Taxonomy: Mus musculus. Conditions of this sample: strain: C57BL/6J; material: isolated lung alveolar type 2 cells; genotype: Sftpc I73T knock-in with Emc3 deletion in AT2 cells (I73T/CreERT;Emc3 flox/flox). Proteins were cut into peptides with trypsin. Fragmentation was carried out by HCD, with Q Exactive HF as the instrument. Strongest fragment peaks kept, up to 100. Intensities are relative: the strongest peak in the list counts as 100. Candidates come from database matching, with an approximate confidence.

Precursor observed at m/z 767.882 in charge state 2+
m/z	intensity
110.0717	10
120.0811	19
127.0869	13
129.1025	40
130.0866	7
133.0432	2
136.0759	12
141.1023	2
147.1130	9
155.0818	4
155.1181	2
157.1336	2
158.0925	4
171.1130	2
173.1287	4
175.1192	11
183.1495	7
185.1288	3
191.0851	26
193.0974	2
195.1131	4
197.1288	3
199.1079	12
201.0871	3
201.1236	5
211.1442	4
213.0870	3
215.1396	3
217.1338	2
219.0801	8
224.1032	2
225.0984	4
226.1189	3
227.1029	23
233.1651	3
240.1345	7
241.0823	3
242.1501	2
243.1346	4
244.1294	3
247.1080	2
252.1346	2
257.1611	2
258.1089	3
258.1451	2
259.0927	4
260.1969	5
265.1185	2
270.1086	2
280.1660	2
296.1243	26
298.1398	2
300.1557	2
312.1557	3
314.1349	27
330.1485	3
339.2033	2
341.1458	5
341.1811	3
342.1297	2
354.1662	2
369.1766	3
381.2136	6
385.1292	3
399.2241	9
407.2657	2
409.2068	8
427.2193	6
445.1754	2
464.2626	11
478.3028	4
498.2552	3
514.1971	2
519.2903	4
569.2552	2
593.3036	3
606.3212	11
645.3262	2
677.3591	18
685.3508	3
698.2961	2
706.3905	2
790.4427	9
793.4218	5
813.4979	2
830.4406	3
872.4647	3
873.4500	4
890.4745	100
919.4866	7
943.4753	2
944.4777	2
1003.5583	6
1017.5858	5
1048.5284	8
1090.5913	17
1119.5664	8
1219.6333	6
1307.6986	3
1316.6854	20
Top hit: M[Oxidation]APESIPSLEAFAR - confident
Mods: oxidation on M1; Matched intensity: 46%; Cleavages seen: 10 of 13; Precursor neutral mass: 1533.749 Da
Fragment ions:
| m/z | ion |
|---|---|
| 890.4745 | y8 |
| 314.1349 | int PES |
| 191.0851 | a2 |
| 296.1243 | int PES-18 |
| 1316.6854 | y12 |
| 120.0811 | imm. F |
| 1090.5913 | y10 |
| 175.1192 | y1 |
| 464.2626 | y4 |
| 219.0801 | b2 |
| 1003.5583 | y9 |
| 1219.6333 | y11 |
| 427.2193 | int PESI |
| 793.4218 | y7 |
| 873.4500 | y8-17 |
| 158.0925 | y1-17 |
| 155.0818 | b2-64 |
| 498.2552 | int PSLEA |
| 872.4647 | y8-18 |
| 593.3036 | y5 |
| 706.3905 | y6 |
| 252.1346 | b3-64 |
| 445.1754 | b4 |
| 645.3262 | int PSLEAF |
| 298.1398 | int APE |
| 514.1971 | b5-18 |